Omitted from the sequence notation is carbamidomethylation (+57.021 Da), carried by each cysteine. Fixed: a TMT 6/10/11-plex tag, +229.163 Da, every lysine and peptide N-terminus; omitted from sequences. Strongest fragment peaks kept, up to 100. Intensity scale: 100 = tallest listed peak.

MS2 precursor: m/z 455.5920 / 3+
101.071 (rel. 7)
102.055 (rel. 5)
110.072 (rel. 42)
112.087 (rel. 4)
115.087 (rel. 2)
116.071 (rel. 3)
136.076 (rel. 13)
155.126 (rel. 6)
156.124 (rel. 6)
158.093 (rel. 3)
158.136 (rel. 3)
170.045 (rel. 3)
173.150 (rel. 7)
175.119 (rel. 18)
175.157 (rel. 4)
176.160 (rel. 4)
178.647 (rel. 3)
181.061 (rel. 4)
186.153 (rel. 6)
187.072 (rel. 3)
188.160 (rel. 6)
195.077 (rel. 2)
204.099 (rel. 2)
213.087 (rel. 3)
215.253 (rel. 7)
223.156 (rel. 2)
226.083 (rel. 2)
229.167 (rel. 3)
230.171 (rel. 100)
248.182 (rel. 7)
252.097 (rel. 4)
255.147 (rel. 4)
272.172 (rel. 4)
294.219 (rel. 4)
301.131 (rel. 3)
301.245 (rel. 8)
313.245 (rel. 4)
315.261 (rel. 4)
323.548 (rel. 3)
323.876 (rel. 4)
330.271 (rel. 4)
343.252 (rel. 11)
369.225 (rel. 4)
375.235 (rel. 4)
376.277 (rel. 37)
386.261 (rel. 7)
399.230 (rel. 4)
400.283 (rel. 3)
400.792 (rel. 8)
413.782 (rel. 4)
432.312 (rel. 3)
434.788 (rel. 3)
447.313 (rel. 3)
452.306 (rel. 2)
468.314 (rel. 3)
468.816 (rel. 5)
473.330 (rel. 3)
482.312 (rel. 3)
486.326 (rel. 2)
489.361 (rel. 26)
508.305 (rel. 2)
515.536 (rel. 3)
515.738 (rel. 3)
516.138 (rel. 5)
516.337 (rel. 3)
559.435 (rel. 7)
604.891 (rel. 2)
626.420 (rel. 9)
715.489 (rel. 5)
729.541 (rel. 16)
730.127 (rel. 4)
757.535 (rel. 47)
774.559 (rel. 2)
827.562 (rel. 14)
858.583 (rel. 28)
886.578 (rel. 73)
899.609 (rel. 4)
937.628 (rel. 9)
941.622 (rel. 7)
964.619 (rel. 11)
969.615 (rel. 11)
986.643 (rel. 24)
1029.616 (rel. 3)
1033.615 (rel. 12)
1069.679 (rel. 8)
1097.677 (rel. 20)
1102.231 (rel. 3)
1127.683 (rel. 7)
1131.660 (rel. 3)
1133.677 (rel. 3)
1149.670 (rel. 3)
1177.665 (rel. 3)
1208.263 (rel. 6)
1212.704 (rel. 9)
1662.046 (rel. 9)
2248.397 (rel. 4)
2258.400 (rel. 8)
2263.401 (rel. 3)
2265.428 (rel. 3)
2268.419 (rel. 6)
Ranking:
#1 IGKEM[+15.9949]QNA, confident
Formula: C52[13C]8H103N13[15N]2O18S; Calculated monoisotopic mass: 1363.7535 Da; Error: +0.5 ppm; Bond coverage: 5 of 7; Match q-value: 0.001; Order taken from the database: G2-K3, N7-A8
Ions assigned: 230.17 [whole tag], 886.58 [b4], 757.54 [b3], 858.58 [a4], 1097.68 [b6-CH4SO], 729.54 [a3], 1033.62 [b5], 969.62 [b5-CH4SO], 343.25 [b1], 101.07 [imm. Q], 102.06 [imm. E], 315.26 [a1], 187.07 [y2-NH3], 434.79 [b4-H2O(2+)], 204.10 [y2], 508.31 [b5-H2O(2+)]

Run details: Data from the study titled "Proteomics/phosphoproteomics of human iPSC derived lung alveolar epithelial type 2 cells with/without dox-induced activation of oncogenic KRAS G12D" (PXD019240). Sample from Homo sapiens. The sample: strain: iPSC line with NKX2-1 GFP and SFTPC tdTomato reporters; material: iPSC-derived alveolar epithelial type 2 cells; genotype: doxycycline-inducible KRAS G12D in AAVS1; extract: whole proteome; tmt mix: doxycycline vs vehicle. The digest was prepared with trypsin. Instrument | Q Exactive HF-X. Fragment peaks have been charge-reduced to 1+ wherever their charge could be determined.